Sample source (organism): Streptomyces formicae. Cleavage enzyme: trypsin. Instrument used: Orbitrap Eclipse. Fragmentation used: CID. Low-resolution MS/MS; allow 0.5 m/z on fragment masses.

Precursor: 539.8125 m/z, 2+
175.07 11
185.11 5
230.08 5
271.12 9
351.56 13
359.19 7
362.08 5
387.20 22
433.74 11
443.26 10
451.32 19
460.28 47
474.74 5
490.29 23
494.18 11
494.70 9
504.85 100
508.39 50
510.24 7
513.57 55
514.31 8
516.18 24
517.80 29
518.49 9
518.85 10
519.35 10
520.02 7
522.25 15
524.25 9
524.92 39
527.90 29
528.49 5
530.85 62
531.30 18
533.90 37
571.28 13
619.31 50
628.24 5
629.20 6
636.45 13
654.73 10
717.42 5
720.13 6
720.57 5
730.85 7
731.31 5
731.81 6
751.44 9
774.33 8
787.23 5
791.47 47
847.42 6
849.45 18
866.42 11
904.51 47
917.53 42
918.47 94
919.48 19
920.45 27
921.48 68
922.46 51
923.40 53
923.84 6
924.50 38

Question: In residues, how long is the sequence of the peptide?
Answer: 7 amino acid residues.

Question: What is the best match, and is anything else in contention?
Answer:
1) [TMTpro]-GQETALR, probability 0.99

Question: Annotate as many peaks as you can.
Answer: y1 = 175.07, y2-NH3 = 271.12, y3 = 359.19, b1 = 362.08, y4-NH3 = 443.26, y4 = 460.28, b2 = 490.29, prec-H2O++ = 530.85, y5-H2O = 571.28, b3 = 619.31, y6 = 717.42, b5-NH3 = 774.33, b5 = 791.47, b6 = 904.51

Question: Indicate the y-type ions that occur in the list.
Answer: y1, y3, y4 and y6.